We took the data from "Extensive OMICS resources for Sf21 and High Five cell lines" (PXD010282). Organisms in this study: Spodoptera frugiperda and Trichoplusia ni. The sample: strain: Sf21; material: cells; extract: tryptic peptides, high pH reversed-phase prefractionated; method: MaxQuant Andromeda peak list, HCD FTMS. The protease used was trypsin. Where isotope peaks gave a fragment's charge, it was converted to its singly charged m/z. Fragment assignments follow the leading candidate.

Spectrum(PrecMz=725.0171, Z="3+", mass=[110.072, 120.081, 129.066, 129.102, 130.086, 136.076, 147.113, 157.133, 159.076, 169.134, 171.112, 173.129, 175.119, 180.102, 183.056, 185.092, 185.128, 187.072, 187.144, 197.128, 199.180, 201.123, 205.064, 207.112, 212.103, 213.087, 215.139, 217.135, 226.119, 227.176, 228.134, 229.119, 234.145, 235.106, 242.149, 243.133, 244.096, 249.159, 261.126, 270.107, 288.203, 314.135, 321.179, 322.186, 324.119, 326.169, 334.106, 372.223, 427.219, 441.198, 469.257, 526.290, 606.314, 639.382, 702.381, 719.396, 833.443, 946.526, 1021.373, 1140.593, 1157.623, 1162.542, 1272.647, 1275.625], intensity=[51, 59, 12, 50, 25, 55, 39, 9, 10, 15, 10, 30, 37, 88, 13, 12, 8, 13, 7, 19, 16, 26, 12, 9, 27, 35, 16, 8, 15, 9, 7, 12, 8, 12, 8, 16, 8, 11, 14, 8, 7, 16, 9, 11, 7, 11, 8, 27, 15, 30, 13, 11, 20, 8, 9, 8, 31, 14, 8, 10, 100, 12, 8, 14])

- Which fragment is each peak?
    175.119 y1 +R
  322.186 y2 +F
  469.257 y3 +F
  606.314 y4 +H
  719.396 y5 +L
  833.443 y6 +N
  946.526 y7 +I
  1157.623 y9 +PN
  1272.647 y10 +D
  261.126 b2 +LM[Oxidation]
  1140.593 y9-17
  197.128 b2-64
  326.169 PDL internal
  334.106 M[Oxidation]GE internal
  441.198 PDLD internal
  110.072 imm H
  120.081 imm F

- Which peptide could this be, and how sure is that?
  1) LM[Oxidation]GEEPDLDPNINLHFFR (confidence 99%)